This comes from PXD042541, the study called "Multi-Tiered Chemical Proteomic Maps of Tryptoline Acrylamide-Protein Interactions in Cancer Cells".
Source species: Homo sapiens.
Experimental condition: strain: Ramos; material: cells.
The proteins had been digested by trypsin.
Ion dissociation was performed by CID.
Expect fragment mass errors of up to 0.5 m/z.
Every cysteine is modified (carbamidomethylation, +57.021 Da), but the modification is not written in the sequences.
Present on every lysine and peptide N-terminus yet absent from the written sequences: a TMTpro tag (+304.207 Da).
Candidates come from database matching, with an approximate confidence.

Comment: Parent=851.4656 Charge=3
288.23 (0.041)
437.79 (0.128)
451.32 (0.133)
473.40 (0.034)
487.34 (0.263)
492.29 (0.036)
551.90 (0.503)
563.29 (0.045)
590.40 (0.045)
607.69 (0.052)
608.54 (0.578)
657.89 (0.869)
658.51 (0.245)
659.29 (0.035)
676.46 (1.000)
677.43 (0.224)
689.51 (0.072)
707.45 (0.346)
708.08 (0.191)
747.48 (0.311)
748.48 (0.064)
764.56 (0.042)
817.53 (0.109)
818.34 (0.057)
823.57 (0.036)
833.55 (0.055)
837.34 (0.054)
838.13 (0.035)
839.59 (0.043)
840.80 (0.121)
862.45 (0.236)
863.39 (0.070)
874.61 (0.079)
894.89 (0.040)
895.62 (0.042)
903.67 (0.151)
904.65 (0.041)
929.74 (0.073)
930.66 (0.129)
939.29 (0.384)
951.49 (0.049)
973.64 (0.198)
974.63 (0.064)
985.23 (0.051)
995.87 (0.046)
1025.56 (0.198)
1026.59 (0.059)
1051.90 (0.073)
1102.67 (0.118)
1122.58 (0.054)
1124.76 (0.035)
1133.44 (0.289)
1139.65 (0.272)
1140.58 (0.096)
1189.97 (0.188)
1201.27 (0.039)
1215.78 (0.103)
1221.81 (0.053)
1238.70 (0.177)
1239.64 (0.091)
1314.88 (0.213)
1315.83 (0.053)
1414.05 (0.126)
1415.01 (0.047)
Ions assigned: 288.23 y2+; 451.32 y3+; 676.46 y5+; 747.48 y6+; 862.45 y7+; 1025.56 y8+; 1139.65 y9+; 1238.70 y10+; 590.40 b3+; 689.51 b4+; 817.53 b5+; 874.61 b6+; 437.79 b6++; 973.64 b7+; 487.34 b7++; 1102.67 b8+; 551.90 b8++; 1215.78 b9+; 608.54 b9++; 1314.88 b10+; 657.89 b10++; 1414.05 b11+; 707.45 b11++; 764.56 b12++; 903.67 b14++; 939.29 b15++; 1133.44 b18++; 1189.97 b19++; 1122.58 y9-NH3+; 677.43 y5+ isotope; 748.48 y6+ isotope; 818.34 b5+ isotope; 863.39 y7+ isotope; 974.63 b7+ isotope; 1026.59 y8+ isotope; 1140.58 y9+ isotope; 1239.64 y10+ isotope; 1315.83 b10+ isotope; 1415.01 b11+ isotope
Sequence: GIDVQGVELVVNYDAPQYLR
Probability correct: 0.99
Theoretical neutral mass: 2551.3607 Da; Mass error: +5.6 ppm; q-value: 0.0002; Protein: ATP-dependent RNA helicase DDX51 (DDX51, Q8N8A6); Precursor neutral mass: 2551.375 Da